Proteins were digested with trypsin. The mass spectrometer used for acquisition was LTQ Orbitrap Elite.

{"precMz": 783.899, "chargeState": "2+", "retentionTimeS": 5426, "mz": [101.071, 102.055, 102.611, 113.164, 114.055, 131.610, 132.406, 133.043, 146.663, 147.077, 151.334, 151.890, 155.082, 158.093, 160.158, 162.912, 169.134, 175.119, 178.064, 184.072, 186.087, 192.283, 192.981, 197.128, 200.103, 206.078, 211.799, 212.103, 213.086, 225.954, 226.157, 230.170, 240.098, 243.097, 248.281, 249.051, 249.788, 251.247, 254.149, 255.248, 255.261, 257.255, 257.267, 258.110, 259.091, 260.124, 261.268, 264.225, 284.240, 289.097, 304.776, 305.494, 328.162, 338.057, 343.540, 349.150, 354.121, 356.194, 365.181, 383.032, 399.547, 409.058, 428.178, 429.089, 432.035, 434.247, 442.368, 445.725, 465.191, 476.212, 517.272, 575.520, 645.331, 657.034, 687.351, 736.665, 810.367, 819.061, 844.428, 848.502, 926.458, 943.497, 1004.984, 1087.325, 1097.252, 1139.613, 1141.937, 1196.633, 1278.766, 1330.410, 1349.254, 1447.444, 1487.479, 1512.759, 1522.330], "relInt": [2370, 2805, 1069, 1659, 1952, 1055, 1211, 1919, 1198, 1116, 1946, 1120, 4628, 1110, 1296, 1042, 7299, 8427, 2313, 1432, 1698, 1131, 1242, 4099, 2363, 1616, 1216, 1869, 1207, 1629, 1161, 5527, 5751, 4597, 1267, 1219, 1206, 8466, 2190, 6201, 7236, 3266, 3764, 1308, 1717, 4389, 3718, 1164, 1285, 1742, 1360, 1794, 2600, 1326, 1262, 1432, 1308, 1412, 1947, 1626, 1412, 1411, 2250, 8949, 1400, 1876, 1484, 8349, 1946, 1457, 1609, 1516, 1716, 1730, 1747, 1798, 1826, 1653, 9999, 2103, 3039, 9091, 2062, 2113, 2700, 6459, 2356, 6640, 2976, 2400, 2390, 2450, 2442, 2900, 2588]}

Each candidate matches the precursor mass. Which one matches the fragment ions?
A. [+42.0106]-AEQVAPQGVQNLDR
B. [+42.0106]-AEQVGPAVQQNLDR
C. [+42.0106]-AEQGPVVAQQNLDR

Choice C ([+42.0106]-AEQGPVVAQQNLDR).

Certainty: 0.99
Peak labels: 844.428 -> y7+, 943.497 -> y8+, 175.119 -> y1+, 1196.633 -> y11+, 1139.613 -> y10+, 243.097 -> b2+, 926.458 -> y8-NH3+, 102.055 -> imm E, 328.162 -> AQQ internal, 101.071 -> imm Q, 428.178 -> b4+, 254.149 -> GPV internal, 114.055 -> b1+, 645.331 -> y5+, 517.272 -> y4+, 356.194 -> QNL internal, 158.093 -> y1-NH3+